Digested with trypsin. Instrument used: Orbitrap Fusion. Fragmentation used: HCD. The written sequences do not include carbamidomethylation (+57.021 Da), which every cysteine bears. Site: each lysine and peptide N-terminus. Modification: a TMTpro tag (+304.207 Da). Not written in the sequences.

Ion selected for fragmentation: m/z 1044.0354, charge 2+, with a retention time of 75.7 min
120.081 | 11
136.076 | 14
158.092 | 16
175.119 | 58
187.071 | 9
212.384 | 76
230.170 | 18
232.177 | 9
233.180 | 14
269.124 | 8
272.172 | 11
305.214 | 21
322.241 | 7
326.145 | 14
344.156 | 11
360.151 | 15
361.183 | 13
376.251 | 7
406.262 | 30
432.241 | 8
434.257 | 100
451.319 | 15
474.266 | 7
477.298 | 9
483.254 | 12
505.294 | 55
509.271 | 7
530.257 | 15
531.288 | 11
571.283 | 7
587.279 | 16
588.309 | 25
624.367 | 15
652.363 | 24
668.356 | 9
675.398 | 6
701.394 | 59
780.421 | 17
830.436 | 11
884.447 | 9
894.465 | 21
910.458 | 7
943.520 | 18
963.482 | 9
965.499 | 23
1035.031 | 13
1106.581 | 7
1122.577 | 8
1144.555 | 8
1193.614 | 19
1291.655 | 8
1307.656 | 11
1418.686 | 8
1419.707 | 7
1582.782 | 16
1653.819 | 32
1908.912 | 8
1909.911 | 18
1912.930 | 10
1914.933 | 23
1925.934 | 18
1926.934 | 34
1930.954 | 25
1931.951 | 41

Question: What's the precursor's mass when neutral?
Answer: Take the m/z, subtract 1.00728, multiply what remains by 2, and you get 2086.056 Da.

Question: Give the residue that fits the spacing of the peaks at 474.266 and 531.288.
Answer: With a residue mass of 57.021, glycine (G) matches the gap of 57.022.

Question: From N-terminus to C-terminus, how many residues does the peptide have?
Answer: It has 16 residues.

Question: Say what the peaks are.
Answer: F immonium 120.081 | Y immonium 136.076 | y1-NH3 158.092 | y1 175.119 | whole tag 305.214 | y3-NH3 344.156 | y3 361.183 | b1 406.262 | y4 474.266 | y5 531.288 | y6-NH3 571.283 | y6 588.309 | b3 668.356 | y7 701.394 | y8 830.436 | b5 910.458 | y9 943.520 | b6-H2O 963.482 | precursor-H2O 2+ 1035.031 | y10 1106.581 | b7 1144.555 | y12 1291.655

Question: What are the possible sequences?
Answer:
  TDFQNAYIELGGLGER: 99%

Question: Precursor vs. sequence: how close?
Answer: Compared with the calculated m/z (1044.0401), the error amounts to -4.5 ppm.